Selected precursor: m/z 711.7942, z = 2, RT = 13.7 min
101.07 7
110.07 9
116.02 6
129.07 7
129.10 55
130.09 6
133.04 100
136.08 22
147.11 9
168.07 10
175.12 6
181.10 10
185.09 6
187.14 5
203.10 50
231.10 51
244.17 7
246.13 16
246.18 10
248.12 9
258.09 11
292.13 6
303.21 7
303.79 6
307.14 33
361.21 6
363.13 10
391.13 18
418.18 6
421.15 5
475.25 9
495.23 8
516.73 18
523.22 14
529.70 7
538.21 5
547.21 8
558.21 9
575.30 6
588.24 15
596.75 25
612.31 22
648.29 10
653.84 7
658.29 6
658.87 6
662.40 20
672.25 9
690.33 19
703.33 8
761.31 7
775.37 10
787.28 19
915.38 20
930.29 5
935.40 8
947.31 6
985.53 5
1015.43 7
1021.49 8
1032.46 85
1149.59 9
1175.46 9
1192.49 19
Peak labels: 246.18 = y(2)+ +KV; 361.21 = y(3)+ +D; 475.25 = y(4)+ +N; 612.31 = y(5)+ +H; 775.37 = y(6)+ +Y; 935.40 = y(7)+ +C(cam); 1032.46 = y(8)+ +P; 516.73 = y(8)++; 1192.49 = y(9)+ +C(cam); 596.75 = y(9)++; 231.10 = b(2)+ +TE; 391.13 = b(3)+ +C(cam); 1015.43 = y(8)-NH3+; 1175.46 = y(9)-NH3+; 588.24 = y(9)-NH3++; 203.10 = a(2)+; 363.13 = a(3)+; 258.09 = int C(cam)P; 421.15 = int PC(cam)Y; 495.23 = int HNDK; 558.21 = int PC(cam)YH; 672.25 = int PC(cam)YHN; 787.28 = int PC(cam)YHND; 110.07 = imm. H; 133.04 = imm. C(cam); 136.08 = imm. Y
First choice: TEC(cam)PC(cam)YHNDKV, probability 0.99
Modifications: carbamidomethylation on C3 and carbamidomethylation on C5; Elemental formula: C58H87N17O21S2; Calculated monoisotopic mass: 1421.5704 Da; Precursor mass error: +2.4 ppm; Share of listed intensity explained: 59%; Backbone bonds with an ion: 8 of 10; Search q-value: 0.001; Protein match: Mucin-5AC-like (LOC116293413, A0A6P8HLS4); Order taken from the database: T1-E2, K10-V11

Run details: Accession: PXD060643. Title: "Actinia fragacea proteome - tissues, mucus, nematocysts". Biological source: Actinia fragacea. Experimental condition: extract: SDT buffer protein extract, trypsin digest. Protein cleavage by trypsin. Mass spectrometer Q Exactive HF, fragmentation HCD.